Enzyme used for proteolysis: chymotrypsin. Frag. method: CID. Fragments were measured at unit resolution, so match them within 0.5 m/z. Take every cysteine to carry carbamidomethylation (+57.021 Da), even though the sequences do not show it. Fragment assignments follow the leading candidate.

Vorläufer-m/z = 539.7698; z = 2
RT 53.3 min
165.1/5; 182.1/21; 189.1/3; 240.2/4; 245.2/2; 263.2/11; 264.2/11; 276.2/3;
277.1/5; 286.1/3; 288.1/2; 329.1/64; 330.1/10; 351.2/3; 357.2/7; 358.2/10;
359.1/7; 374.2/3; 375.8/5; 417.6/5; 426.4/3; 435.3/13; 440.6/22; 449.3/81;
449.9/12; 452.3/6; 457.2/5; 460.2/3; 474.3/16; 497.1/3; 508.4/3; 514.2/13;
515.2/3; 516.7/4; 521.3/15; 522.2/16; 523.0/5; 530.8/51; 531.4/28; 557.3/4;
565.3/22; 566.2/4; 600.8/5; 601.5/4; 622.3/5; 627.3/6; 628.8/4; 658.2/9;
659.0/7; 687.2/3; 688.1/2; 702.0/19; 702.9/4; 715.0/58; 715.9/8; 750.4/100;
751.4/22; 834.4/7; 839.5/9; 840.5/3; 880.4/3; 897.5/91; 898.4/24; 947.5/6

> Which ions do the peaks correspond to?
y1 = 182.1, y2 = 329.1, y3 = 457.2, y4 = 514.2, y5 = 627.3, b4 = 351.2, b5 = 452.3, b6 = 565.3, b7 = 622.3, b8 = 750.4, b9 = 897.5, b9²⁺ = 449.3, y4-NH3 = 497.1, b3-H2O = 276.2, b9-NH3 = 880.4, precursor-H2O²⁺ = 530.8, y4 isotope = 515.2, b6 isotope = 566.2, b8 isotope = 751.4, b9 isotope = 898.4

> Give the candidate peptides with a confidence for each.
{"HVGGTLGQFY": 0.99}

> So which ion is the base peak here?
The ion b8 gives the peak at m/z 750.4; it corresponds to the first 8 residues (HVGGTLGQ), charge 1+.

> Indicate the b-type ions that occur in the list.
b4, b5, b6, b7, b8 and b9.

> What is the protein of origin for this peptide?
Inter-alpha-trypsin inhibitor heavy chain H4 (ITIH4, Q14624), residues 870 to 879.

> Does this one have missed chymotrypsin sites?
2: after L6 and F9.